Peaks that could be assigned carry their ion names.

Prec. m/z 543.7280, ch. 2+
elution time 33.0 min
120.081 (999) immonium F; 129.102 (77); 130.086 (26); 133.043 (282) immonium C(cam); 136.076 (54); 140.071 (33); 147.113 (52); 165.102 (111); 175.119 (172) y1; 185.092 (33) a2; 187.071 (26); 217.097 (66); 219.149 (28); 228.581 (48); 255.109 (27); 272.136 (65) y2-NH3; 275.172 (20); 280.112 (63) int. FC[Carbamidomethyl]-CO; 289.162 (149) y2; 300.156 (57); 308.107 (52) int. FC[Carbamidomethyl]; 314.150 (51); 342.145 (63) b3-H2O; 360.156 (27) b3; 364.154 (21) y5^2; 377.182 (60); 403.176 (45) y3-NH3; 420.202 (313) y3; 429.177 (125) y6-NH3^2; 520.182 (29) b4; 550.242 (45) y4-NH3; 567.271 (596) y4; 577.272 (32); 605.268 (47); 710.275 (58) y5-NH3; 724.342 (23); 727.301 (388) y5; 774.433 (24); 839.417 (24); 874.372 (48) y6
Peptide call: [Gln->pyro-Glu]-QTFC[Carbamidomethyl]FMNR (confidence 99%)
Modified residues: cyclisation to pyroglutamate on the N-terminus and carbamidomethylation on C4 | Mass error: -0.8 ppm | From protein: Actin filament-associated protein 1 (AFAP1, Q8N556) | Observed mass: 1085.441 Da

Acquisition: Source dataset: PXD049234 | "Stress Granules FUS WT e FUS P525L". Species sampled: Homo sapiens. Recorded for this sample: material: stress granule immunoprecipitate; genotype: FUS wild type; treatment: anti-GFP pull-down (GFP-G3BP1); stress: sodium arsenite 0.5 mM. Proteins were cut into peptides with trypsin. Acquired on Orbitrap Exploris 480 with HCD.